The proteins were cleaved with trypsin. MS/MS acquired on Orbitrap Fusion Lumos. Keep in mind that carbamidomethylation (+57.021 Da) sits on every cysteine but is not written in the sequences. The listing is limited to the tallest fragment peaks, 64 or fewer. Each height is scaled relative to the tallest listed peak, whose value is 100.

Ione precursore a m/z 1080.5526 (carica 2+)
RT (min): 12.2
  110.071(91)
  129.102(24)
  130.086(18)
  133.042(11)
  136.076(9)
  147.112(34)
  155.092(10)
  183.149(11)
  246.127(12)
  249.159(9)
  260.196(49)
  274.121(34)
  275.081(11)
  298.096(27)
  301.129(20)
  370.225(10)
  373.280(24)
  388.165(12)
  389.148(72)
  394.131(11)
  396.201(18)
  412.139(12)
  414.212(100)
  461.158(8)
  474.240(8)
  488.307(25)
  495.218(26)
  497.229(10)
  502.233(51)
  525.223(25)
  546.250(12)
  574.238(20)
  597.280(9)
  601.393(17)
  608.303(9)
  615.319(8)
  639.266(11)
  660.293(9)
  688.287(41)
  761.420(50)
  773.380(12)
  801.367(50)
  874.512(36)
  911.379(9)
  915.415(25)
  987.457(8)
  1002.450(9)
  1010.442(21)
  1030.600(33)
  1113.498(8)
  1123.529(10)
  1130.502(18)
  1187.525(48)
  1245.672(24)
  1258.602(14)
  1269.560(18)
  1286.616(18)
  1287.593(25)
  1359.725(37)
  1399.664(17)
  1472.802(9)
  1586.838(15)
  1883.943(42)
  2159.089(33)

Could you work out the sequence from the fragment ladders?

For precursor m/z 1080.5526 and charge 2+: neutral mass 2159.091 Da.

y series from the C-terminal end, starting value H2O + H+ (19.018):
y1 147.112: +128.094 = K
y2 260.196: +113.084 = L/I
y3 373.280: +113.084 = L/I
y4 488.307: +115.027 = D
y5 601.393: +113.086 = L/I
y6 761.420: +160.027 = C(+57.02)
y7 874.512: +113.092 = L/I
y? 1030.600: +156.088 = a gap that fits R, or G + V (order open)
y? 1245.672: +215.072 = a gap that fits N + T, or Q + S (order open)
y? 1359.725: +114.053 = N
y? 1472.802: +113.077 = L/I
y? 1586.838: +114.036 = N
y? 1883.943: +297.105 = a gap that fits C(+57.02) + H (order open)
Last y -> MH+ (whole peptide): 276.15 = a gap that fits L/I + Y (order open)

b ladder, starting at 1.007 for a proton, read from the N-terminus:
b? 414.212: +413.205 = a stretch of undetermined residues
b? 574.238: +160.026 = C(+57.02)
b? 688.287: +114.049 = N
b? 801.367: +113.080 = L/I
b? 915.415: +114.048 = N
b? 1002.450: +87.035 = S
b? 1130.502: +128.052 = Q
b? 1187.525: +57.023 = G
b? 1399.664: +212.139 = a gap that fits L/I + V (order open)

Joining the ladders at b 414.212 and y 1883.943: 137.05 = H
Joining the ladders at b 1187.525 and y 874.512: 99.07 = V

Reading, N- to C-terminus: [gap 276.15]HCNLNSQGVLCLDLLK (unresolved stretches are given as masses). L stands for leucine or isoleucine, which have the same mass.

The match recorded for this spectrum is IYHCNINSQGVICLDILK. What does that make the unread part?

The gap of 276.15 is IY, calculated 276.147.
Peptide mass: 2159.087 Da (calculated).

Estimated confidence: secure, 99%
Peak labels:
ion	m/z
b3	414.212
immonium H	110.071
int(CLD)	389.148
int(ICLD)	502.233
b6	801.367
y6	761.420
y2	260.196
b10	1187.525
y16	1883.943
b5	688.287
y12	1359.725
y7	874.512
y1	147.112
int(IC)	274.121
y9	1030.600
int(HC)	298.096
b7	915.415
y4	488.307
int(HCNI)	525.223
y11	1245.672
y3	373.280
y1-H2O	129.102
b4	574.238
int(YH)	301.129
y1-NH3	130.086
b11	1286.616
b3-H2O	396.201
b11-NH3	1269.560
b9	1130.502
b12	1399.664
y5	601.393
y14	1586.838
a11	1258.602
a4	546.250
int(IC-CO)	246.127
int(HCN)	412.139
int(CNI)	388.165
a6	773.380
int(CN)	275.081
immonium C(cam)	133.042
a5	660.293
immonium Y	136.076
b8	1002.450
y13	1472.802
a2	249.159
b9-NH3	1113.498
int(YHC)	461.158